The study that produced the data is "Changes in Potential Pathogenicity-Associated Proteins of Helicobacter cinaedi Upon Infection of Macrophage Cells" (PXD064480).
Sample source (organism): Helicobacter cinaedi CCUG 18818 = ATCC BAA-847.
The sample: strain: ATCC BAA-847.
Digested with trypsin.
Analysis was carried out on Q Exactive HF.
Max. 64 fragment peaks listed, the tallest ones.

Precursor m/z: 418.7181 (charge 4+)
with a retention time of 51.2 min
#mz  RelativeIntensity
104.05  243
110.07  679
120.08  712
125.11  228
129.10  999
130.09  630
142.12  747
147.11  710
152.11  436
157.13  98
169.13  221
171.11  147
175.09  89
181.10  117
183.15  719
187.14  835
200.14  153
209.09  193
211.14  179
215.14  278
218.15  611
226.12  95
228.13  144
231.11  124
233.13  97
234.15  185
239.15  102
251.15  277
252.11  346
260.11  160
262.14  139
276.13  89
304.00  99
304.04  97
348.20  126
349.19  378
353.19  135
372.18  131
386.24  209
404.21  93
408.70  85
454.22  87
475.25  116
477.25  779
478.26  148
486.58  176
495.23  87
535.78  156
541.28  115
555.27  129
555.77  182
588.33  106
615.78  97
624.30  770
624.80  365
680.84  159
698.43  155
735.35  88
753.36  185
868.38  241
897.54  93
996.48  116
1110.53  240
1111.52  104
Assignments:
mz,ion
147.11,y1
218.15,y2
349.19,y3
477.25,y5
753.36,y7
868.38,y8
996.48,y9
1110.53,y10
555.77,y10²⁺
680.84,y12²⁺
454.22,y12³⁺
486.58,y13³⁺
215.14,b2
129.10,y1-H2O
130.09,y1-NH3
200.14,y2-H2O
735.35,y7-H2O
615.78,y11-NH3²⁺
187.14,a2
183.15,int(PL-CO)
211.14,int(PL)
251.15,int(LH)
252.11,int(HN)
260.11,int(GAM)
276.13,int(FGA)
348.20,int(PLH)
495.23,int(HNKD)
104.05,M immonium
110.07,H immonium
120.08,F immonium
Interpretation: LTPLHNKDEFGAMAK
ID confidence: confident, 99%
PTMs: none; Theoretical neutral mass: 1670.8450 Da; Precursor mass error: -1.0 ppm; Intensity explained: 63%; Cleavages seen: 10 of 14; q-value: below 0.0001; Neutral mass: 1670.843 Da